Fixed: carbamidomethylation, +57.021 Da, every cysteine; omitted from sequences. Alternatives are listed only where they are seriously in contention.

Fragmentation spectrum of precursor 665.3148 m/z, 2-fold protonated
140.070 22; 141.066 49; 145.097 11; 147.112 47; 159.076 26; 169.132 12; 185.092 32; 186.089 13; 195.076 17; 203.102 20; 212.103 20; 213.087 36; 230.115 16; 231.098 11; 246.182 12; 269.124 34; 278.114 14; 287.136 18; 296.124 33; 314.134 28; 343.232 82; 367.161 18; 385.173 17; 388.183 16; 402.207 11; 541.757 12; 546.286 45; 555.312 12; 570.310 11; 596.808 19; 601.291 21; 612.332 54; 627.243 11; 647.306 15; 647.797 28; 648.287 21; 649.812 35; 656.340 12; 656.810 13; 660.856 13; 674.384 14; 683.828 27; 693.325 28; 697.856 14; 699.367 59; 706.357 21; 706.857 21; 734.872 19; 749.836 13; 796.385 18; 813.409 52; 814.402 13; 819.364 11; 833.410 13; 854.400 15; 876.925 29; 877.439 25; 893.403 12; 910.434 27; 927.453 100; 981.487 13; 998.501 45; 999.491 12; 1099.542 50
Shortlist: {"ETTANNSGPDPVK": 0.99}
PTMs: none | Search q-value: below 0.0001
Peak assignments:
147.112,y1
186.089,internal AN
203.102,a2
213.087,b2-H2O
231.098,b2
246.182,y2
269.124,internal TAN-H2O
287.136,internal TAN
314.134,b3-H2O
343.232,y3
367.161,internal GPDP
385.173,b4-H2O
388.183,internal TTAN
541.757,y11-NH3++
555.312,y5
612.332,y6
656.810,precursor-NH3++
699.367,y7
796.385,y8-NH3
813.409,y8
910.434,y9-NH3
927.453,y9
998.501,y10
1099.542,y11

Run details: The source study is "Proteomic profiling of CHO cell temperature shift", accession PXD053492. The sample originates from Cricetulus griseus. Peptides were generated by digestion with trypsin. Which instrument and fragmentation? Orbitrap Eclipse and HCD.